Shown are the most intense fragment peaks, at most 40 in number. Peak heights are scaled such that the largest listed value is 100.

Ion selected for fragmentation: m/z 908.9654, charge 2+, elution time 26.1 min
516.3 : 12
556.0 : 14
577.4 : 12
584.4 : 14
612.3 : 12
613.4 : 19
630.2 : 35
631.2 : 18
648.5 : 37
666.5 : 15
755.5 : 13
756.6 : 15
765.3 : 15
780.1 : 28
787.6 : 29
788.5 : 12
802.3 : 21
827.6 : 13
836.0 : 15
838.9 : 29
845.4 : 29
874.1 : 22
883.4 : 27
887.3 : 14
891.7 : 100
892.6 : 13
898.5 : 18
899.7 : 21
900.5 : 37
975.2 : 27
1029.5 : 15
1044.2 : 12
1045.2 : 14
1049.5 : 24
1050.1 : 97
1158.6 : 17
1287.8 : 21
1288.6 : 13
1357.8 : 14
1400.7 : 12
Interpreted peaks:
- 900.5: y7+
- 1029.5: y8+
- 1158.6: y9+
- 1287.8: y10+
- 1400.7: y11+
- 1357.8: b11+
- 836.0: b13++
- 883.4: y7-NH3+
- 1288.6: y10+ 13C
Suggested sequence: C(cam)KQLEEEQQALQK(cam)K
Probability: 0.55
Could also be: C(cam)KQLEEE(cam)QQALQKK [0.05]; anything else [0.40]
The doubt is over which residue is modified.
Observed mass: 1815.916 Da

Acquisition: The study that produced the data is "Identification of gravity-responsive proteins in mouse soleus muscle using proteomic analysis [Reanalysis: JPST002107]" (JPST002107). Sample source (organism): Mus musculus. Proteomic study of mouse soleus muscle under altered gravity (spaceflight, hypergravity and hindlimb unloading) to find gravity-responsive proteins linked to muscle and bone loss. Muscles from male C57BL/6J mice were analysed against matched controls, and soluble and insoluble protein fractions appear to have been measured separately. The sample: strain: C57BL/6J; material: soleus muscle; treatment: hindlimb unloading. The proteins underwent trypsin digestion. Acquisition was done on LTQ Orbitrap Elite. Fragments were measured at unit resolution, so match them within 0.5 m/z.